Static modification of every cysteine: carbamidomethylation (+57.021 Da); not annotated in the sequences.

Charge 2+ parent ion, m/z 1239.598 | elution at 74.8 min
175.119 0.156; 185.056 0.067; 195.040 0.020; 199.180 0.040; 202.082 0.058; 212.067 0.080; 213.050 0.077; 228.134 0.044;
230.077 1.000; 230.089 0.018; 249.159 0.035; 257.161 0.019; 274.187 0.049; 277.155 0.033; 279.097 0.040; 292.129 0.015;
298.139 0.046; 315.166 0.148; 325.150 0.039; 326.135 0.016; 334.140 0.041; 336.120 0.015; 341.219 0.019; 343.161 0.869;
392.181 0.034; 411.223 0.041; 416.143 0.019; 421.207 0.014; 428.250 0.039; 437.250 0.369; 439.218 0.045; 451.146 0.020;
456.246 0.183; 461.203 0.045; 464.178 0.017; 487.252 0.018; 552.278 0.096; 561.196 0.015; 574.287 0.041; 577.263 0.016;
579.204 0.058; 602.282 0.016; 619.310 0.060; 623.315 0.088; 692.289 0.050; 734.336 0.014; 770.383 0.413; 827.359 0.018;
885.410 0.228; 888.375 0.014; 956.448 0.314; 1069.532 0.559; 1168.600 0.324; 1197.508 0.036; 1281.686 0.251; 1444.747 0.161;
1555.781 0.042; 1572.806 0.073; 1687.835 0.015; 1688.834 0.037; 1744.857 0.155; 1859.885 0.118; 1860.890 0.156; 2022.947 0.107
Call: DNLLYDGDQYLVLADFADYVR
Assignment confidence: almost certain
Mods: none
Formula: C113H164N26O37
Calculated mass: 2477.1751 Da
Matched intensity: 92%
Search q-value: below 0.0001
Protein: Alpha-1,4 glucan phosphorylase (malP, B6EQ29)
Residues: 747-767
Species: Aliivibrio salmonicida
Precursor neutral mass: 2477.181 Da
Stretches of unproven order: D1-N2
Matched peaks: {"y1": 175.119, "a2": 202.082, "b2-H2O": 212.067, "b2-NH3": 213.050, "internal NL": 228.134, "b2": 230.077, "internal LY-CO": 249.159, "y2-NH3": 257.161, "y2": 274.187, "internal LY": 277.155, "internal YD": 279.097, "internal QY": 292.129, "a3": 315.166, "b3-H2O": 325.150, "b3-NH3": 326.135, "internal ADF": 334.140, "internal YDG": 336.120, "internal NLL": 341.219, "b3": 343.161, "internal LYD": 392.181, "internal DGDQ": 416.143, "a4": 428.250, "y3": 437.250, "b4-NH3": 439.218, "internal YDGD": 451.146, "b4": 456.246, "internal GDQY": 464.178, "y4": 552.278, "b5-NH3": 602.282, "b5": 619.310, "y5": 623.315, "b6": 734.336, "y6": 770.383, "y7": 885.410, "b8-H2O": 888.375, "y8": 956.448, "y9": 1069.532, "y10": 1168.600, "b10": 1197.508, "y11": 1281.686, "y12": 1444.747, "y13-NH3": 1555.781, "y13": 1572.806, "y14": 1687.835, "y15": 1744.857, "y16": 1859.885, "y16 M+1": 1860.890, "y17": 2022.947}

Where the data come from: In terms of species, the sample is from Aliivibrio salmonicida LFI1238. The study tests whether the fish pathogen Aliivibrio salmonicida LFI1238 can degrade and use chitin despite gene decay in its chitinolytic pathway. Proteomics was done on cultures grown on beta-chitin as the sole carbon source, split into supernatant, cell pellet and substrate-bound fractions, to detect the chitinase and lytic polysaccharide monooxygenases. Sample details: strain: LFI1238; medium: minimal medium with 1% beta-chitin as sole carbon source; time: mid-exponential phase. The peptides result from digestion with trypsin. The instrument in this experiment was Q Exactive; ions were fragmented by HCD.